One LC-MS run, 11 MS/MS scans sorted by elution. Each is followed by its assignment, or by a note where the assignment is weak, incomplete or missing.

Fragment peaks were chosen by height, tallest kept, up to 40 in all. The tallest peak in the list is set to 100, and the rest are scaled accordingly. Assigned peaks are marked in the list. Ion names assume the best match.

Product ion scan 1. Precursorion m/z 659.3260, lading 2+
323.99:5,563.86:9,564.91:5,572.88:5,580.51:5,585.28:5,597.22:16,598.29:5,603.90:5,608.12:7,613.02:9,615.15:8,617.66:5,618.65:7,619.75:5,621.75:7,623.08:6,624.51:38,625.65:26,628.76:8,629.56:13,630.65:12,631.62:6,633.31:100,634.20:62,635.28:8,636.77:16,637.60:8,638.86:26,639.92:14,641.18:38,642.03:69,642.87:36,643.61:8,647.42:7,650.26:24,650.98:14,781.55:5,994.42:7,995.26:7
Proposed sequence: unidentified

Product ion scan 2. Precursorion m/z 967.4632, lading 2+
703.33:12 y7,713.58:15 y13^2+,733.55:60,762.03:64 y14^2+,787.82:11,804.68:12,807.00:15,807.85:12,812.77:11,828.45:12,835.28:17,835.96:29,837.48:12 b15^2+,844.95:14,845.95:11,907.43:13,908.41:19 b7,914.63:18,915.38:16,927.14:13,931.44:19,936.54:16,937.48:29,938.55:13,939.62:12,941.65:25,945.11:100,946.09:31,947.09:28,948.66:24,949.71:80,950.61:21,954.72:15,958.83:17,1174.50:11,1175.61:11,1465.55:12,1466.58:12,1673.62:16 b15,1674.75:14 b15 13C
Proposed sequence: TYFPHFDVSHGSAQVK[Carbamidomethyl]G
Posterior probability: 70%

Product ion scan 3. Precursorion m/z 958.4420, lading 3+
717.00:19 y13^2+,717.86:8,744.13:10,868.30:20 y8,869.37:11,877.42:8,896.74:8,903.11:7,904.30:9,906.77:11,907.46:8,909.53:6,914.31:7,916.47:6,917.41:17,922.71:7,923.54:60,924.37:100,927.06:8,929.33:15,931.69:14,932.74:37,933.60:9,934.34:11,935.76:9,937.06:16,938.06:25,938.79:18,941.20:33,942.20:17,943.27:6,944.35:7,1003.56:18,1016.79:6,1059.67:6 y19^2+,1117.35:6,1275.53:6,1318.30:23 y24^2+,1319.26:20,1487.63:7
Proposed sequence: THSDSDILTNIEDPSSH[Carbamidomethyl]VPEFSSSSK
Posterior probability: 35%

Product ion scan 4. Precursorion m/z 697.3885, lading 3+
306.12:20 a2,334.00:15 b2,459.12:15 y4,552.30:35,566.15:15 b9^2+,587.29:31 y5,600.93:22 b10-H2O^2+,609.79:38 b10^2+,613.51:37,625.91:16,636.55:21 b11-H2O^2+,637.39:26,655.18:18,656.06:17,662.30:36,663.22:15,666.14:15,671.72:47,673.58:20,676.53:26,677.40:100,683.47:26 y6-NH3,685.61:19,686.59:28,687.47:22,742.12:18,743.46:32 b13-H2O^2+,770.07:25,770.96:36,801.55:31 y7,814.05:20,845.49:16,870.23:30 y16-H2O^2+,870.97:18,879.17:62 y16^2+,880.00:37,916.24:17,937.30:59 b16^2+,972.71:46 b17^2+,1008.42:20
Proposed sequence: [Carbamidomethyl]-YLLAEKENLSATLQQLAK
Posterior probability: 70%

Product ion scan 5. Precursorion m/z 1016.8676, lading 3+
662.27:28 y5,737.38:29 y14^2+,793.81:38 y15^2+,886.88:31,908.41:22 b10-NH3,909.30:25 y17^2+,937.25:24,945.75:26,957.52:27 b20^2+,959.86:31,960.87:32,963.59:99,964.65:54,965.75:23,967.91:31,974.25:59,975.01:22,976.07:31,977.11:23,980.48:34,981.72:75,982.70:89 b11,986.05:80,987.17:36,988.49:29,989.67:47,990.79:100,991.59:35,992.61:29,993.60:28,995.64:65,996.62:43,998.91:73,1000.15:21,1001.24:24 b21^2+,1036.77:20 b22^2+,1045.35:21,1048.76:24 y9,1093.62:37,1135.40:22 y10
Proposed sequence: KVADALANAAGHLDDLPGALSALSDLHAH[Carbamidomethyl]K
Posterior probability: 20%
Could also be: KVADALANAAGHLDDLPGALSALSDLH[Carbamidomethyl]AHK (confidence 15%)

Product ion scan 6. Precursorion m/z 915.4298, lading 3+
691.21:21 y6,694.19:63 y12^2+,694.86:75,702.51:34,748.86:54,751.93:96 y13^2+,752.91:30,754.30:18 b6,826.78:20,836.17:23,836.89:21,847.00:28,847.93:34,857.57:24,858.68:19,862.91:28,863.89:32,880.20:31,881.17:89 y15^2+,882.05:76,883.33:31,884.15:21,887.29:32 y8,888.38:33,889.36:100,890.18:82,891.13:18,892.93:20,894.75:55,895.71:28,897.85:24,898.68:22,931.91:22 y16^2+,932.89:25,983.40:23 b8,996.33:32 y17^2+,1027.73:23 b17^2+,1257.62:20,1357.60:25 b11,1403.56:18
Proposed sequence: [Carbamidomethyl]-ILDELLQTC[Carbamidomethyl]VDPQDC[Carbamidomethyl]PVC[Carbamidomethyl]EVAGR
Posterior probability: 30%

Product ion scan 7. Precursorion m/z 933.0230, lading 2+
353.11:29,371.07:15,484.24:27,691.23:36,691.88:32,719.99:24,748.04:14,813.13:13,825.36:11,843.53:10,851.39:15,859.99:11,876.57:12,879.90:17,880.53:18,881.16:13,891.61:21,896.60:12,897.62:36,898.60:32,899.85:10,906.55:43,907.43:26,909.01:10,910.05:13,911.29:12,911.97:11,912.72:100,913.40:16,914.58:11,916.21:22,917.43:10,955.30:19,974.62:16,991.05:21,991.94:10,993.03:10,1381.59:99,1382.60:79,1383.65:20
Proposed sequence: no peptide assigned

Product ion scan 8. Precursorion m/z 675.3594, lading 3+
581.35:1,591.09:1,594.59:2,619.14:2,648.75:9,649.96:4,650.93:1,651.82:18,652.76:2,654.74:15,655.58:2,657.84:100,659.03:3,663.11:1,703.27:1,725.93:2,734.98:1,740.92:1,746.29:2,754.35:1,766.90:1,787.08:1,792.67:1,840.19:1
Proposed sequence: [Carbamidomethyl]-C[Carbamidomethyl]QFTLKPISDSVGVFLR
Posterior probability: 30%

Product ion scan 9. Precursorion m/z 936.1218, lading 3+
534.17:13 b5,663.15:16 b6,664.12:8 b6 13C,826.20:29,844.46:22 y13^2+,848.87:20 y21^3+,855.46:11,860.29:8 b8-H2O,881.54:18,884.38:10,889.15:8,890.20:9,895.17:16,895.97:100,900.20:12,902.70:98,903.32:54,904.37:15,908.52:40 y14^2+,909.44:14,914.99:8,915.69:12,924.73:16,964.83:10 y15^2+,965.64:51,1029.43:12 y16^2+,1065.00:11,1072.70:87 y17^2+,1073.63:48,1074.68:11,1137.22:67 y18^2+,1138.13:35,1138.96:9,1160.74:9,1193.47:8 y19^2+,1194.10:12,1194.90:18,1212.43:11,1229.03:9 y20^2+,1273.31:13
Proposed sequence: DFSALESQLQDTQE[Carbamidomethyl]LLQEENRQK
Posterior probability: 10%
Could also be: DFSALESQLQD[Carbamidomethyl]TQELLQEENRQK (confidence 10%); DFSALESQLQDTQELLQE[Carbamidomethyl]ENRQK (confidence 10%); DFSALESQLQDTQELLQEE[Carbamidomethyl]NRQK (confidence 10%)

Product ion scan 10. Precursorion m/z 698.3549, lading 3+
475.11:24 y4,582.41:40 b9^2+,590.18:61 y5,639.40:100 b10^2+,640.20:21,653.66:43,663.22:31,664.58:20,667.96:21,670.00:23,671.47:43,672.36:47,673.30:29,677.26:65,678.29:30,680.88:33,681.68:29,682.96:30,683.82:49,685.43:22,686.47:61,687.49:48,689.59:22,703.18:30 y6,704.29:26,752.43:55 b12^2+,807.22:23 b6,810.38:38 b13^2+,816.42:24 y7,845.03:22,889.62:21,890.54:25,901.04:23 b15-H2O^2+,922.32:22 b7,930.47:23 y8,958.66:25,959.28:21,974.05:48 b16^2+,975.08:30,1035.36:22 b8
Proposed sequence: [Carbamidomethyl]-SYRDDIDLQNLIDSLQK
Posterior probability: 80%

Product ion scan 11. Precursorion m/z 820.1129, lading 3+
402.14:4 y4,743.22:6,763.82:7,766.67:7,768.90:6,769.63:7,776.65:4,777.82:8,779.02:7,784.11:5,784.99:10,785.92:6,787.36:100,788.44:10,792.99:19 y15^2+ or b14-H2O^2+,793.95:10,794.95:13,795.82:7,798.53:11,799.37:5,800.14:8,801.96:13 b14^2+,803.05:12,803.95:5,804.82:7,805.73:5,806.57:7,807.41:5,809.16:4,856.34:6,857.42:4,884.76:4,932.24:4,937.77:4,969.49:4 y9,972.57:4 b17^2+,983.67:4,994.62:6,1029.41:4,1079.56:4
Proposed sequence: [Carbamidomethyl]-TVEVPYKGDVENTILDILGGLR
Posterior probability: 35%

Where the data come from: Proteins were digested with trypsin. Fragmentation type: CID. Expect fragment mass errors of up to 0.5 m/z.